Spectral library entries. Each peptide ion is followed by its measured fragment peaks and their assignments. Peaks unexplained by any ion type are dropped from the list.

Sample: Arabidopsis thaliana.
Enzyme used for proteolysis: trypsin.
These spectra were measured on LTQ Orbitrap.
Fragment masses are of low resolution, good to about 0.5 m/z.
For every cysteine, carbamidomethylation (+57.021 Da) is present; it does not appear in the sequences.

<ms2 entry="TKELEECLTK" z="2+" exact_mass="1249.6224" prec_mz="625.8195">
<MZ>359.40 361.49 472.47 511.36 521.49 601.37 616.89 650.30 651.25 730.25 779.26 780.13 892.50 893.64 1003.58 1004.75 1021.64 1104.68</MZ>
<int>25 10 7 12 50 67 35 39 10 11 27 8 100 73 56 8 95 16</int>
<ann>"b3" "y3" "b4" "y8^2" "y4" "b5" "precursor-H2O^2" "y5" "y5 isotope" "b6" "y6" "y6 isotope" "y7" "y7 isotope" "b8" "b8 isotope" "y8" "b9"</ann>
</ms2>
Match probability: 99%